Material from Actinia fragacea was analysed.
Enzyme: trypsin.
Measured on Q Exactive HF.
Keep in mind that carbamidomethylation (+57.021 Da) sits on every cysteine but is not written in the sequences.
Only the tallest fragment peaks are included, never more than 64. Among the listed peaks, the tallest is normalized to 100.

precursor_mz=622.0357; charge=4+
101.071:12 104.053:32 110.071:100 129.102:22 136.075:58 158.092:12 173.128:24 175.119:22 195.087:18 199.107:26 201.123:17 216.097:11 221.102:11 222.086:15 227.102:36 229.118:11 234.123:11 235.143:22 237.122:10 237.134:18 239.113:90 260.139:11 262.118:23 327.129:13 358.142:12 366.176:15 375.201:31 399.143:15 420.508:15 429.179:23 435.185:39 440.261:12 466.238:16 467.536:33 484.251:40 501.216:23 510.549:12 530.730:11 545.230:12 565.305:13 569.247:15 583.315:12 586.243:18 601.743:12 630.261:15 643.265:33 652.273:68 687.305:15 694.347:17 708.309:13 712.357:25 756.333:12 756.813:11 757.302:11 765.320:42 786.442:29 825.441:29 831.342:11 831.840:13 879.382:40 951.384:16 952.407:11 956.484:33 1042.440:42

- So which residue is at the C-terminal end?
  Valine (V)

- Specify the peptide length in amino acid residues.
  21 residues.

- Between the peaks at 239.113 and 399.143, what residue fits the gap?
  Observed 160.030, residue mass 160.031, matched to cysteine (C) with carbamidomethylation.

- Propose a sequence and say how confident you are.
  THCGIHNMHTNPEMLEVHTQV
Est. probability: 99%

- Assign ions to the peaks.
  y4+	484.251
y5+	583.315
y6+	712.357
y7+	825.441
y8+	956.484
b2+	239.113
b3+	399.143
b5+	569.247
b8+	951.384
b11++	652.273
b11+++	435.185
b12+++	467.536
b13++	765.320
b13+++	510.549
y2-NH3+	229.118
y4-H2O+	466.238
y5-H2O+	565.305
y6-H2O+	694.347
b2-H2O+	221.102
b10-H2O++	586.243
b11-H2O++	643.265
b13-NH3++	756.813
PE-CO internal	199.107
TN internal	216.097
PE internal	227.102
VH internal	237.134
PEM internal	358.142
EVH internal	366.176
immonium Q	101.071
immonium M	104.053
immonium H	110.071

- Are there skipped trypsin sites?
  None.